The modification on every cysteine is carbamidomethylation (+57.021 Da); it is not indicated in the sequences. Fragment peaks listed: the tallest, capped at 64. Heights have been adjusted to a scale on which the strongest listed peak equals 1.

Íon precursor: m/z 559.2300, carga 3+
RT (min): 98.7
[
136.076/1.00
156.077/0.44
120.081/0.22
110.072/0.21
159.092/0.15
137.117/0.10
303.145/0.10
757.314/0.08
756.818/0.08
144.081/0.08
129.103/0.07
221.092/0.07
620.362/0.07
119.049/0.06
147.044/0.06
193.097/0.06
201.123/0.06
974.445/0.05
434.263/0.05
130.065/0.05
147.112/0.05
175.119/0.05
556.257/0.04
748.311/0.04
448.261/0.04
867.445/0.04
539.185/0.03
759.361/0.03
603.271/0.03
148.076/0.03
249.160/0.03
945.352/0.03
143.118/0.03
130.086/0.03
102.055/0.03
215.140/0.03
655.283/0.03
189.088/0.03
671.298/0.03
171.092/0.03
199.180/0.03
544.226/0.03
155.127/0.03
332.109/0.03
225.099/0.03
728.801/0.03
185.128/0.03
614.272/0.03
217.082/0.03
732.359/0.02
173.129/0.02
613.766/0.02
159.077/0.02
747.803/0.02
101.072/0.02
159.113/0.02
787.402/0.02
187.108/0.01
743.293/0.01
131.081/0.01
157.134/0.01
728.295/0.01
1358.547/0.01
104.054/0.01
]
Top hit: YGDNN(+0.98)HSQGVNWFH
Confidence in the match: likely, 75%
Lower-ranked matches: YGDN(+0.98)NHSQGVNWFH - long shot, 15%
Species: Homo sapiens; Neutral mass: 1674.668 Da
Ion assignments (best match): y1 156.077, y2 303.145, y4 603.271, y6 759.361, y8 974.445, y9^2+ 556.257, y10^2+ 613.766, y12^2+ 728.295, y13^2+ 756.818, b2 221.092, y13-18^2+ 747.803, y13-17^2+ 748.311, a2 193.097, int. HS 225.099, immonium Q 101.072, immonium H 110.072, immonium F 120.081, immonium Y 136.076, immonium W 159.092, y10^2+ M+1 614.272, y13^2+ M+1 757.314

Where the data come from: Taxonomy: Homo sapiens. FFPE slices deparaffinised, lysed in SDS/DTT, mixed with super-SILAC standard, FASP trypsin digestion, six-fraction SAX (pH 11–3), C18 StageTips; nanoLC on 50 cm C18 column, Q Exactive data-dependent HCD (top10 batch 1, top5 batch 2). Recorded for this sample: material: formalin-fixed paraffin-embedded tumor tissue; clinical group: diffuse large B-cell lymphoma; mixed: patient tumor and super-SILAC cell line standard; extract: tryptic peptides, strong anion exchange fractionation. Precursor fragmentation: HCD.